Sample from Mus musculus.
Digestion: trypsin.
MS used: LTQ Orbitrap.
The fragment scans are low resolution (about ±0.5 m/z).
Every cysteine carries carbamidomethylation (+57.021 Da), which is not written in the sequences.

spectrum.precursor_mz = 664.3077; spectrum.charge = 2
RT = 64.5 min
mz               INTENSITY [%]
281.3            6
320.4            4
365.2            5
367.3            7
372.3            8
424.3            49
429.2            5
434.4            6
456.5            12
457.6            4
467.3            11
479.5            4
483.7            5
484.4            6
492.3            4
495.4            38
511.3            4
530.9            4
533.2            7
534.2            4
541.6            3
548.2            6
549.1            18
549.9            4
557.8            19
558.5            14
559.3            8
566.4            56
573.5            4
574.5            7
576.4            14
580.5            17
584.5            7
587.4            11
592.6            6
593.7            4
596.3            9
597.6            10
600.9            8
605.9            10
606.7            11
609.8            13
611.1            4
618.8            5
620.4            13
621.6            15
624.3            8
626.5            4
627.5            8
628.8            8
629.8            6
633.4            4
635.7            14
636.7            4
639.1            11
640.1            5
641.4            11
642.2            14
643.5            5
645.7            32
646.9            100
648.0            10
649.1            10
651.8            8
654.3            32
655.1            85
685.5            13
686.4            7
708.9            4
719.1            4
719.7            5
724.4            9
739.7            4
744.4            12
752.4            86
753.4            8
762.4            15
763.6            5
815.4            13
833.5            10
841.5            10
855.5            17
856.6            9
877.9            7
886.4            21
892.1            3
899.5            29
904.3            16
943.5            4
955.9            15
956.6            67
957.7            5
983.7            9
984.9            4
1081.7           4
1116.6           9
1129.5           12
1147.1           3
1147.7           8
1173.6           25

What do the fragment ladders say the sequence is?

The precursor at m/z 664.3077 with charge 2+ has a neutral mass of 1326.601 Da.

Start at 19.018 (water plus a proton) and follow the y series from the C-terminus:
y ion 367.3: +348.3 = a stretch of undetermined residues
y ion 424.3: +57.0 = G
y ion 495.4: +71.1 = A
y ion 566.4: +71.0 = A
y ion 752.4: +186.0 = W
y ion 899.5: +147.1 = F
y ion 956.6: +57.1 = G
y ion 1116.6: +160.0 = C(+57.02)
y ion 1173.6: +57.0 = G
Final y -> MH+: 154.0 = possibly G + P

b series, read from the N-terminus, starting from a proton (1.007):
b ion 372.3: +371.3 = a stretch of undetermined residues
b ion 429.2: +56.9 = G
b ion 576.4: +147.2 = F
b ion 762.4: +186.0 = W
b ion 833.5: +71.1 = A
b ion 904.3: +70.8 = A
b ion 1147.7: +243.4 = possibly D + K/Q, or E + N, or G + W, or R + S
Last b ion to whole peptide (MH+, less water): 161.9 = a stretch of undetermined residues

Between the cleavages of b 1147.7 and y 367.3, by the precursor mass: 186.4 = W

Reading, N- to C-terminus: [154.0 Da]GCGFWAAGW[161.9 Da] (unresolved stretches are given as masses).

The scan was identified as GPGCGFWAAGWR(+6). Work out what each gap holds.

- GP: calculated 154.074, observed 154.0
- R(+6): calculated 162.121, observed 161.9
Peptide mass: 1326.602 Da (calculated).

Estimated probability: 0.99
Ion assignments: 367.3 is y2, 372.3 is b4, 424.3 is y3, 429.2 is b5, 495.4 is y4, 566.4 is y5, 576.4 is b6, 587.4 is y10 2+, 655.1 is prec-H2O 2+, 744.4 is b7-H2O, 752.4 is y6, 753.4 is y6 M+1, 762.4 is b7, 763.6 is b7 M+1, 815.4 is b8-H2O, 833.5 is b8, 886.4 is b9-H2O, 899.5 is y7, 904.3 is b9, 943.5 is b10-H2O, 956.6 is y8, 957.7 is y8 M+1, 1116.6 is y9, 1129.5 is b11-H2O, 1147.7 is b11, 1173.6 is y10